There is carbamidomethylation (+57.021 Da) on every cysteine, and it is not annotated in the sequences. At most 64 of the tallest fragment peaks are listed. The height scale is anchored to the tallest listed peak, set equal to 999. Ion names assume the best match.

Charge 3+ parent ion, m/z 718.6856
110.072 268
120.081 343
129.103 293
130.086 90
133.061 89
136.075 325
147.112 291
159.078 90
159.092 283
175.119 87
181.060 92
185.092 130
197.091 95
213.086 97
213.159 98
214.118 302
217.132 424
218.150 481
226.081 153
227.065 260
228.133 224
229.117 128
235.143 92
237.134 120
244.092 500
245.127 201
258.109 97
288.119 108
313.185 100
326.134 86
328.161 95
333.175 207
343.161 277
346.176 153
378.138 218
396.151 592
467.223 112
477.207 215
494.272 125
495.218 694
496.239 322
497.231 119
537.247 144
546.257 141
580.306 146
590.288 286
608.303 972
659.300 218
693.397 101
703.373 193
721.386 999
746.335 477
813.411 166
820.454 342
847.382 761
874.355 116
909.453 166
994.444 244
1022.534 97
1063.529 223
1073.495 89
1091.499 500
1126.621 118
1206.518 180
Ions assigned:
| m/z | ion |
|---|---|
| 147.112 | y1 +K |
| 218.150 | y2 +A |
| 333.175 | y3 +D |
| 496.239 | y4 +Y |
| 659.300 | y5 +Y |
| 746.335 | y6 +S |
| 847.382 | y7 +T |
| 994.444 | y8 +F |
| 1091.499 | y9 +P |
| 546.257 | y9++ |
| 1206.518 | y10 +D |
| 396.151 | b3 +EEH |
| 495.218 | b4 +V |
| 608.303 | b5 +L |
| 721.386 | b6 +I |
| 820.454 | b7 +V |
| 1063.529 | b9 +QD |
| 129.103 | y1-H2O |
| 130.086 | y1-NH3 |
| 1073.495 | y9-H2O |
| 537.247 | y9-H2O++ |
| 378.138 | b3-H2O |
| 477.207 | b4-H2O |
| 590.288 | b5-H2O |
| 703.373 | b6-H2O |
| 467.223 | a4 |
| 580.306 | a5 |
| 185.092 | internal DP-CO |
| 213.086 | internal DP |
| 213.159 | internal VL |
| 217.132 | internal PF-CO |
| 228.133 | internal VQ |
| 237.134 | internal HV |
| 244.092 | internal QD |
| 245.127 | internal PF |
| 343.161 | internal VQD |
| 346.176 | internal PFT |
| 110.072 | imm. H |
| 120.081 | imm. F |
| 136.075 | imm. Y |
Rank 1: EEHVLIVQDPFTSYYDAK, probability 99%
Modified residues: none
Precursor mass error: +1.5 ppm
Measured neutral mass: 2153.035 Da
Stretches of unproven order: E1-H3

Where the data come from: Cleavage enzyme: trypsin. Precursors were fragmented using HCD; instrument: Q Exactive.